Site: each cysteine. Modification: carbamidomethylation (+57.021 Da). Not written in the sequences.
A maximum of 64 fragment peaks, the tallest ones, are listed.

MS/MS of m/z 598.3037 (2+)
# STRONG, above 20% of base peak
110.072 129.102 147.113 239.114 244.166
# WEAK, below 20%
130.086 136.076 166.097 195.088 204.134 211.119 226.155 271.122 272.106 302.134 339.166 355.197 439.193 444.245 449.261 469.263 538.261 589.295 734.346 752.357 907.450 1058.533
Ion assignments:
147.113,y1
244.166,y2
444.245,y4
1058.533,y10
239.114,b2
439.193,b4
538.261,b5
752.357,b7
129.102,y1-H2O
130.086,y1-NH3
226.155,y2-H2O
355.197,y3-H2O
734.346,b7-H2O
211.119,a2
589.295,precursor-H2O 2+
302.134,int(TEA)
110.072,H immonium
Putative peptide: HTEAVVDAEPK 99%
Elemental formula: C51H82N14O19 | Mass error: +4.0 ppm | Explained intensity: 85% | Cleavages seen: 7 of 10 | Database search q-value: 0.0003 | Source protein: ABI family member 3 binding protein (ABI3BP, A0A3Q2KRV3) | Residues: 81-91 | Taxon: Equus caballus | Measured neutral mass: 1194.593 Da | Order taken from the database: E3-A4, V6-D7, A8-E9

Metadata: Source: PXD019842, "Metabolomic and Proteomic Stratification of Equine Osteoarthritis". Sample: Equus caballus. Sample conditions: material: synovial fluid; extract: ProteoMiner depleted. The digest was prepared with trypsin. Spectra from Q Exactive.